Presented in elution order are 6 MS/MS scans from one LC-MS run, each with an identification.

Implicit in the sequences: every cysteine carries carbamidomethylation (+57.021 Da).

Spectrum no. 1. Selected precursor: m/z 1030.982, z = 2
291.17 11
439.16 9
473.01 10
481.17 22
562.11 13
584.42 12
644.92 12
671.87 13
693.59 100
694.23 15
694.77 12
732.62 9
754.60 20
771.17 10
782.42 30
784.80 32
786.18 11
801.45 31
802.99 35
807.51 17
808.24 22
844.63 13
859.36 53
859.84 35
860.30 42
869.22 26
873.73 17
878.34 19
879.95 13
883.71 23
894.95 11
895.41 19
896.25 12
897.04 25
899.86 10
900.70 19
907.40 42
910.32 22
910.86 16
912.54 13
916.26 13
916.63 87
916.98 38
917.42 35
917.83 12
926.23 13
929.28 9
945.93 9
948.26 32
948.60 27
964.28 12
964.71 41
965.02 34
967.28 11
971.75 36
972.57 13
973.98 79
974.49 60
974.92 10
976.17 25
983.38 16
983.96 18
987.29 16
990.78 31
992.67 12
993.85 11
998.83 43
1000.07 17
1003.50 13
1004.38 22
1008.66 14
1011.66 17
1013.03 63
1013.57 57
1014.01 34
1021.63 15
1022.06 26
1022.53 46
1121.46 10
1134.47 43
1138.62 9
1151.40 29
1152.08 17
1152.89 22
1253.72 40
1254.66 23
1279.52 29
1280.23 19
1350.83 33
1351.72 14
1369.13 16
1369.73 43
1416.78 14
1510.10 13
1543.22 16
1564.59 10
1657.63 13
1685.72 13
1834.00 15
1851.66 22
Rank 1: EVNGGSTHKEVDDTQSTTR
How sure: firm
Bonds covered: 9 of 18
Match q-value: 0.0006
Observed mass: 2059.949 Da
Peak annotations:
mz,ion
693.59,y6
808.24,y7
1151.40,y10
1279.52,y11
1416.78,y12
802.99,y14²⁺
859.84,y16²⁺
916.98,y17²⁺
782.42,b8
1138.62,b11
1253.72,b12
439.16,b5-H2O
1021.63,b10-H2O
754.60,a8
1022.06,precursor-H2O²⁺
1254.66,b12 13C

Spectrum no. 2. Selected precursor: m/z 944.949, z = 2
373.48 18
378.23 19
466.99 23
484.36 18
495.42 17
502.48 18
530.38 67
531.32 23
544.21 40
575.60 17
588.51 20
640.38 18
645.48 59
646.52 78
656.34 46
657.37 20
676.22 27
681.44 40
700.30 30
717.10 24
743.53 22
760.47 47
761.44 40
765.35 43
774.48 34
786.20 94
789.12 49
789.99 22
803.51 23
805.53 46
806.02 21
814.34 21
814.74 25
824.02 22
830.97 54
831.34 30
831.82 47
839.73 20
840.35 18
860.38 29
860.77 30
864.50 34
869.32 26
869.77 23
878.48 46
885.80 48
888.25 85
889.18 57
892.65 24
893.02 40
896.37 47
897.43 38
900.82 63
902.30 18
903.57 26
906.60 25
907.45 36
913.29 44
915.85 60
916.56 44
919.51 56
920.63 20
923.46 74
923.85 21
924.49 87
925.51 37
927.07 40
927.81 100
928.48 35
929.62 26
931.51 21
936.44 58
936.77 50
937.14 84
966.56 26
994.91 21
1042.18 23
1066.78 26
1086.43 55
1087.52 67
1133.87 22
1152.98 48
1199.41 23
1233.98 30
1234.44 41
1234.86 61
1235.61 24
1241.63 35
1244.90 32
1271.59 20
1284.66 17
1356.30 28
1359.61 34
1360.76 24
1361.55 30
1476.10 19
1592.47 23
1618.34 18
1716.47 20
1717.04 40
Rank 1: LGNENQFYYDDNLKR
How sure: firm
Bonds covered: 8 of 14
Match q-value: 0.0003
Observed mass: 1887.883 Da
Peak annotations:
mz,ion
530.38,y4
645.48,y5
760.47,y6
923.46,y7
1086.43,y8
1361.55,y10
681.44,y10²⁺
860.38,y13²⁺
656.34,b6
966.56,b8
1359.61,b11
531.32,y4 13C
657.37,b6 13C
1360.76,b11 13C

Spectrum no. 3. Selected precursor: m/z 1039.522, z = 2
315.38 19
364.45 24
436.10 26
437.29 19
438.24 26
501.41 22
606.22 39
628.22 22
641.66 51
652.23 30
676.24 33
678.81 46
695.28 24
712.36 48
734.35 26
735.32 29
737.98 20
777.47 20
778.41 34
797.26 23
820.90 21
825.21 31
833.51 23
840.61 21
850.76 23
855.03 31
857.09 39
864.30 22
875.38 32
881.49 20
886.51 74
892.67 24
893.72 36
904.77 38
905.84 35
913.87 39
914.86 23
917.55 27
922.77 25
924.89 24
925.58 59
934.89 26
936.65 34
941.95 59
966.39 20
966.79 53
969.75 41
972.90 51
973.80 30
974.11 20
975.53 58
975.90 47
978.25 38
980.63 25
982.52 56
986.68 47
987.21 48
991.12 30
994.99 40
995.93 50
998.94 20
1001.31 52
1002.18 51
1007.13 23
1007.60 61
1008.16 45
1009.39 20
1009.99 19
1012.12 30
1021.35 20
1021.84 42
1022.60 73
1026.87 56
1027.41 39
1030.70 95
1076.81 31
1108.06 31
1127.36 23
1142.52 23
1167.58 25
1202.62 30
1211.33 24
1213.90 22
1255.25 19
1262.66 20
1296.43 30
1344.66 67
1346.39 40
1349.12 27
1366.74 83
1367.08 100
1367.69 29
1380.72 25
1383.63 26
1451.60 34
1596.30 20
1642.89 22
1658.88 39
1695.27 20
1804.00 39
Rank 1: KFCFEPTSFTVKADSVSK
How sure: firm
Bonds covered: 7 of 17
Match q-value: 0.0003
Observed mass: 2077.029 Da
Peak annotations:
mz,ion
606.22,y6
734.35,y7
833.51,y8
1366.74,y13
1642.89,y15
975.53,y17²⁺
436.10,b3
712.36,b5
1344.66,b11
1658.88,b14
917.55,y9-NH3
695.28,b5-NH3
980.63,b8-NH3
1030.70,precursor-H2O²⁺

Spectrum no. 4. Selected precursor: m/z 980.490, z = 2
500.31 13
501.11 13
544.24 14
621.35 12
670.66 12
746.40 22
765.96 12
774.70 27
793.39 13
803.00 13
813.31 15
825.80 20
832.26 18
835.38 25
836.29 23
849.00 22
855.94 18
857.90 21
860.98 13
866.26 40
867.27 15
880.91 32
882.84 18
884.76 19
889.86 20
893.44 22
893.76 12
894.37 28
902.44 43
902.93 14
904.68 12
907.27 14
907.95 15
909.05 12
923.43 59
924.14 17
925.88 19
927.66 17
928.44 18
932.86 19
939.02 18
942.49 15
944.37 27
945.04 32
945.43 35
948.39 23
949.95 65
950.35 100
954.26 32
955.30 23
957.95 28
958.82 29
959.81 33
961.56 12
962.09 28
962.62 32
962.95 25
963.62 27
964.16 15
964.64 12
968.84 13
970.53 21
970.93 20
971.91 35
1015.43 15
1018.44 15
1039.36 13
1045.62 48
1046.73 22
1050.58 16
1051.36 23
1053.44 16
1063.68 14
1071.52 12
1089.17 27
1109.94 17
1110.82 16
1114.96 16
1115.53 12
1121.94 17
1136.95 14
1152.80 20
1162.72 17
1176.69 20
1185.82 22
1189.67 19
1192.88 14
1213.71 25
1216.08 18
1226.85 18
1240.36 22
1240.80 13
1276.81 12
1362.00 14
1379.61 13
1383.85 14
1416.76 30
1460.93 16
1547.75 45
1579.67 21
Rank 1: VTVISGLTGDDRSDFSYK
How sure: good
Bonds covered: 8 of 17
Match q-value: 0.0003
Observed mass: 1958.965 Da
Peak annotations:
mz,ion
544.24,y4
746.40,y6
902.44,y7
1189.67,y10
1547.75,y14
880.91,y16²⁺
500.31,b5
670.66,b7
1416.76,b14
971.91,precursor-H2O²⁺

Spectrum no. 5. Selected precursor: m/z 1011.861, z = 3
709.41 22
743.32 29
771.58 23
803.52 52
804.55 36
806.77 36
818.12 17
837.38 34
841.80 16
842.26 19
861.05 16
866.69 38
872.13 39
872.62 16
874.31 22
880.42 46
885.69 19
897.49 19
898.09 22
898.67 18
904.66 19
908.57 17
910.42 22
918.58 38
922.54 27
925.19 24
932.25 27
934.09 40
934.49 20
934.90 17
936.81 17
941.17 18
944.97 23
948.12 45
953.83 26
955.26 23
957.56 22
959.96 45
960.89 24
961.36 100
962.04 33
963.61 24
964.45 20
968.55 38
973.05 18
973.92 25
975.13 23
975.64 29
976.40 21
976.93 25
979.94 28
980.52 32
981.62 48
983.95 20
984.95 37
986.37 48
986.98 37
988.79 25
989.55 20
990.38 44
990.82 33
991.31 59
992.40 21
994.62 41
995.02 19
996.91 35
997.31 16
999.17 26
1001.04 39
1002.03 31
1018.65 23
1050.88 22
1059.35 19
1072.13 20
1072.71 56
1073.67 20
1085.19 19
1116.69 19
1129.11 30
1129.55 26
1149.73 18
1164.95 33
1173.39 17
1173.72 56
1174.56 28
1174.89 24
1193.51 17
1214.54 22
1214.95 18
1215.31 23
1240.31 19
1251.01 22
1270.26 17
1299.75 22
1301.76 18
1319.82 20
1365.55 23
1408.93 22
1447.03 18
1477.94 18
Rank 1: SFADNATALKTQLDQQKGVVDNLVSNTR
How sure: good
Bonds covered: 12 of 27
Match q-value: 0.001
Observed mass: 3032.561 Da
Peak annotations:
mz,ion
803.52,y7
918.58,y8
1116.69,y10
1173.72,y11
1301.76,y12
837.38,y15²⁺
957.56,y17²⁺
1072.13,y19²⁺
1214.95,y22²⁺
872.13,y24³⁺
934.09,y26³⁺
959.96,b18²⁺
1173.39,b22²⁺
1174.56,y11 13C

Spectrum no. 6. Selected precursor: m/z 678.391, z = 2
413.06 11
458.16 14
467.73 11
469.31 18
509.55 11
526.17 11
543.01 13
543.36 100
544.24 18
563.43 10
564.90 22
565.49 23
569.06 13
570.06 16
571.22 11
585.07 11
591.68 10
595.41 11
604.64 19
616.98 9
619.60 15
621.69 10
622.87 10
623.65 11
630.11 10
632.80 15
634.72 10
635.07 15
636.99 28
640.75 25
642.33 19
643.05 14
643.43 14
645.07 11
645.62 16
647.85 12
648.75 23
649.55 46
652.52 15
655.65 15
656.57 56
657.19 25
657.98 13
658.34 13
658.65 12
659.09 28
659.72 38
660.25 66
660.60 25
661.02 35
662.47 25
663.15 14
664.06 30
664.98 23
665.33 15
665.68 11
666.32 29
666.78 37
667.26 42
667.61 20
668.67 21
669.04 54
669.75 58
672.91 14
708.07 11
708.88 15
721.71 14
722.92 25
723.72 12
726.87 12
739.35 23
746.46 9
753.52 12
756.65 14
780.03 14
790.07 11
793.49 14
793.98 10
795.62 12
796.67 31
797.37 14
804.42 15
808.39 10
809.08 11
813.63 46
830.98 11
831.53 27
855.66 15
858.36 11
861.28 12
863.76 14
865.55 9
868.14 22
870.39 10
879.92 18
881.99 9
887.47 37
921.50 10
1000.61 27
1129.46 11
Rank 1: ILELMNVPGLTR
How sure: firm
Bonds covered: 4 of 11
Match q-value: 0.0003
Observed mass: 1354.767 Da
Peak annotations:
mz,ion
543.36,y5
642.33,y6
887.47,y8
1000.61,y9
469.31,b4
813.63,b7
669.75,precursor-H2O²⁺
544.24,y5 13C

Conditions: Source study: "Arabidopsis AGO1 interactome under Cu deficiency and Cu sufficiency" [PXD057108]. Source organism: Arabidopsis thaliana. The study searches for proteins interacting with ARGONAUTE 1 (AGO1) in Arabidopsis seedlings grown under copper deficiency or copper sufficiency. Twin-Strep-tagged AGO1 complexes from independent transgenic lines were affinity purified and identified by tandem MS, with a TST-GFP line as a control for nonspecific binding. For digestion, trypsin was used. Fragmentation: CID; instrument: Orbitrap Fusion. Fragments were measured at unit resolution, so match them within 0.5 m/z.